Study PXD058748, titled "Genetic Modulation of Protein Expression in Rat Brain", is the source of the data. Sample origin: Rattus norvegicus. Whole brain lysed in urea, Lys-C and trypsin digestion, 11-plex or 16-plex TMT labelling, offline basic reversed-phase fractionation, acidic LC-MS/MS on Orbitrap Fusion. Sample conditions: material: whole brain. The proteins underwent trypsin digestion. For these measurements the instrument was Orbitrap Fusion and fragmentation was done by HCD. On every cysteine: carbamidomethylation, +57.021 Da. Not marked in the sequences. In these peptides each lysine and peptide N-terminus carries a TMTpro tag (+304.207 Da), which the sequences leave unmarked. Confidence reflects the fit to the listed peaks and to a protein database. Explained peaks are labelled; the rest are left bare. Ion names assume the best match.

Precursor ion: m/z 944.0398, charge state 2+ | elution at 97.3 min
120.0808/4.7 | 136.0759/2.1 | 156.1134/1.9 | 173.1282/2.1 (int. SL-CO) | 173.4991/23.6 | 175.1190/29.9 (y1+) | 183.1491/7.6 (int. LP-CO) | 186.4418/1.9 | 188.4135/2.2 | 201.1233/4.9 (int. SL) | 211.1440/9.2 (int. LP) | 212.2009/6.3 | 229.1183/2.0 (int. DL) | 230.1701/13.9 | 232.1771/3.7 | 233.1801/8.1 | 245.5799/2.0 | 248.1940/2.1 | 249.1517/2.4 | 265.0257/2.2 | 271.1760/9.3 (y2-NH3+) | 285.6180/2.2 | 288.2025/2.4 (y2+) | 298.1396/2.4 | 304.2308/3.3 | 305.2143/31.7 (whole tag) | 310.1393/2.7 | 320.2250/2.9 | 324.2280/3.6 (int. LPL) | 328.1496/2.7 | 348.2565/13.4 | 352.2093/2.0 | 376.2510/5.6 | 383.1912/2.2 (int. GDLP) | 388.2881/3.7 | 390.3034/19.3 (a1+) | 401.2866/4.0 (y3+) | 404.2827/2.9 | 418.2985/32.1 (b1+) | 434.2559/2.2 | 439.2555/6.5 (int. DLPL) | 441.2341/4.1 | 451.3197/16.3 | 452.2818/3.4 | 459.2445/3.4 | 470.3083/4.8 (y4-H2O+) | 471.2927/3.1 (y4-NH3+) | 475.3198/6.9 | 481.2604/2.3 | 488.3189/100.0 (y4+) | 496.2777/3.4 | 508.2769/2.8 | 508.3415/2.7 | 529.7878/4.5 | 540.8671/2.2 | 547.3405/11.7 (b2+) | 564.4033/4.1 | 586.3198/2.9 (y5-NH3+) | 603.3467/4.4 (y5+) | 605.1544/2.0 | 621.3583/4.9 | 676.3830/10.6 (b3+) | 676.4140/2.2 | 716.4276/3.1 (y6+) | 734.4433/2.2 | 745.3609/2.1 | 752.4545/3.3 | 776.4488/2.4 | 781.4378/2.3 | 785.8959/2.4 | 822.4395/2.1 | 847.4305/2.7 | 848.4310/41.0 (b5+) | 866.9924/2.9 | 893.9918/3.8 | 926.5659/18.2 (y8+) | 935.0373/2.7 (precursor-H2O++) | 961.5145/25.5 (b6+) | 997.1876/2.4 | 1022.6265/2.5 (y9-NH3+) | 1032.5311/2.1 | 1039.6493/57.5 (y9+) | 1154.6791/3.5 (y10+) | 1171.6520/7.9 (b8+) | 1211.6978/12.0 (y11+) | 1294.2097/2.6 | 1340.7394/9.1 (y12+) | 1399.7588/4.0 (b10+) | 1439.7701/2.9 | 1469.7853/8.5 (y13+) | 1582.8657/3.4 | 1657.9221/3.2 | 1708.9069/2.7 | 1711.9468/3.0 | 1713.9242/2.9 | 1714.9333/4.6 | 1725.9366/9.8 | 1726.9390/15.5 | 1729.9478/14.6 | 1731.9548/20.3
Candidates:
1. IEEGDLPLIDSLIR - near certain, 99%
Formula: C78[13C]7H144N18[15N]2O27; Precursor mass error: -1.8 ppm; Intensity explained: 62%; Taxon: Rattus norvegicus; Neutral mass: 1886.065 Da